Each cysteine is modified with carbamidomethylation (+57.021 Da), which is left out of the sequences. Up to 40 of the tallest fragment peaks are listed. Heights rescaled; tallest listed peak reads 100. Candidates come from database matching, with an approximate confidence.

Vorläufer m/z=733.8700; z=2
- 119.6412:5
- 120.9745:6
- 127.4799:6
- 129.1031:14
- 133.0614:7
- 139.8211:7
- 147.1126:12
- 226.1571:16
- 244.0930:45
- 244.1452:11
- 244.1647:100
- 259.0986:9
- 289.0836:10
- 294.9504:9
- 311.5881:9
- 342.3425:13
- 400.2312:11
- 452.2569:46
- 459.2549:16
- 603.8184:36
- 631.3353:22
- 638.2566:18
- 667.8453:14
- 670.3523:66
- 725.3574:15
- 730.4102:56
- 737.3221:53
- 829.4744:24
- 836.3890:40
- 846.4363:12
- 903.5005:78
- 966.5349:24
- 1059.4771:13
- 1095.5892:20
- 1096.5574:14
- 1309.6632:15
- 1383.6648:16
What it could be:
- DQQEHVVATSQPK (0.90)
Formula: C61H99N19O23; Mass error: +6.4 ppm; Explained intensity: 55%; Backbone bonds with an ion: 9 of 12; Measured neutral mass: 1465.725 Da; Stretches of unproven order: D1-Q2, A8-T9, S10-Q11
Fragment ions: y(1)-H2O 129.1031, y(1) 147.1126, y(2)-H2O 226.1571, b(2) 244.0930, y(2) 244.1647, y(4) 459.2549, y(6) 631.3353, b(5) 638.2566, y(12)-NH3(2+) 667.8453, precursor-NH3(2+) 725.3574, y(7) 730.4102, b(6) 737.3221, y(8) 829.4744, b(7) 836.3890, y(9) 966.5349, y(10) 1095.5892

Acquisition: The origin of the sample is Homo sapiens. Fragmentation type: HCD.